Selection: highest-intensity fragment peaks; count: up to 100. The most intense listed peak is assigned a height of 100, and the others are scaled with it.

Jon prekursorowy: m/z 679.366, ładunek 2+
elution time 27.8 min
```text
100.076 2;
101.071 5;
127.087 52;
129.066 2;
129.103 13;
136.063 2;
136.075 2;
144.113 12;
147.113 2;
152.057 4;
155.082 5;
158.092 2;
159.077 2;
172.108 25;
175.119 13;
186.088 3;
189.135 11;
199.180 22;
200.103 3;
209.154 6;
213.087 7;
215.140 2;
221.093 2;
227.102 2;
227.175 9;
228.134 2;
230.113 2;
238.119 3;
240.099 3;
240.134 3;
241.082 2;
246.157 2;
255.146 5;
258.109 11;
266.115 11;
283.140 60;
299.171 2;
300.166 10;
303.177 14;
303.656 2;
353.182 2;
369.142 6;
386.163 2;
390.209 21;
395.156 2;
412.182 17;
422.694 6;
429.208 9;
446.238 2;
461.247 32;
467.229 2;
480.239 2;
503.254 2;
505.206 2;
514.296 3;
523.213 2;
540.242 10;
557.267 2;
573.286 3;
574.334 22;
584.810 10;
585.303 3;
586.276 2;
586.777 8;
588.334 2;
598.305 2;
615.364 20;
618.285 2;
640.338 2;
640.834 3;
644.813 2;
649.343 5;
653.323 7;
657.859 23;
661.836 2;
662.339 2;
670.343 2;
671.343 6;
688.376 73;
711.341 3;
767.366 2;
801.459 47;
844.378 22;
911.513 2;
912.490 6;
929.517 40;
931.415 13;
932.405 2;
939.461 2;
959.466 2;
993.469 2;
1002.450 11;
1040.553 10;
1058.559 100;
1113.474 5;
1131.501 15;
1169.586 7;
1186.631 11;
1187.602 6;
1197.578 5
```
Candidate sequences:
  K[+43.0058]QEQINLASGAR (65%)
  [+43.0058]-KQEQINLASGAR (25%)
The peaks do not settle the modification site.
Measured neutral mass: 1356.717 Da
Peak annotations (top candidate): [(175.119, "y1"), (246.157, "y2"), (303.177, "y3"), (390.209, "y4"), (461.247, "y5"), (574.334, "y6"), (688.376, "y7"), (801.459, "y8"), (929.517, "y9"), (1058.559, "y10"), (1186.631, "y11"), (300.166, "b2"), (429.208, "b3"), (557.267, "b4"), (670.343, "b5"), (158.092, "y1-NH3"), (671.343, "y7-NH3"), (911.513, "y9-H2O"), (912.490, "y9-NH3"), (1040.553, "y10-H2O"), (1169.586, "y11-NH3"), (584.810, "y11-H2O^2"), (585.303, "y11-NH3^2"), (283.140, "b2-NH3"), (412.182, "b3-NH3"), (540.242, "b4-NH3"), (653.323, "b5-NH3"), (767.366, "b6-NH3"), (144.113, "a1"), (129.066, "int. GA"), (159.077, "int. AS"), (228.134, "int. IN"), (230.113, "int. QE-CO"), (240.099, "int. QE-H2O"), (258.109, "int. QE"), (299.171, "int. NLA"), (101.071, "imm Q")]

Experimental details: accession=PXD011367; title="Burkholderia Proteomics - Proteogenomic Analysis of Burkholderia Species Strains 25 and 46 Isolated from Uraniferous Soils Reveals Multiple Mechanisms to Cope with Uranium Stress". The analysed material came from Burkholderia sp. H5.7(2011). Experimental condition: strain: SRS-46; genome: SAMN08567954; material: cells; treatment: uranyl nitrate; dose: 1000 µM uranium; time: 1 day; medium: 4 M medium with 0.04% yeast extract. The proteins underwent trypsin digestion. Instrument for these spectra: Q Exactive.